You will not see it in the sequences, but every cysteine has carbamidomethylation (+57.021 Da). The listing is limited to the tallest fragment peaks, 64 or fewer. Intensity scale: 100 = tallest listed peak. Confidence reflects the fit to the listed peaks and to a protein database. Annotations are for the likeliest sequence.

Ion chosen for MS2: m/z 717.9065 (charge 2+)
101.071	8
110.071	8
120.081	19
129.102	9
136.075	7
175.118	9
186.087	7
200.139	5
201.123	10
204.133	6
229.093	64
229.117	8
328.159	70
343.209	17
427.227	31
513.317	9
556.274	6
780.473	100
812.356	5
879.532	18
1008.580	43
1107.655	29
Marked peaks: 101.071 is Imm-Q | 175.118 is y1 | 201.123 is internal VE-CO | 229.093 is b2 | 229.117 is internal VE | 328.159 is b3 | 343.209 is y3 | 427.227 is b4 | 513.317 is y5 | 556.274 is b5 | 780.473 is y8 | 879.532 is y9 | 1008.580 is y10 | 1107.655 is y11
Likeliest peptide: [Carbamyl]-GQVVEVPAVAVPAR
Estimated probability: 0.90
Could also be: none close
Modified residues: carbamylation on the N-terminus | Formula: C63H107N19O19 | Calculated mass: 1433.7991 Da | Mass error: -0.4 ppm | Explained intensity: 87% | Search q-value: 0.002 | Source protein: Polyphenol oxidase (O49960) | Position in protein: 495-508 | Precursor neutral mass: 1433.798 Da | Order not fixed by the main ion series: G1-Q2, P7-V9, A10-V11, P12-A13

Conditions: The protease used was trypsin. Acquired on Q Exactive.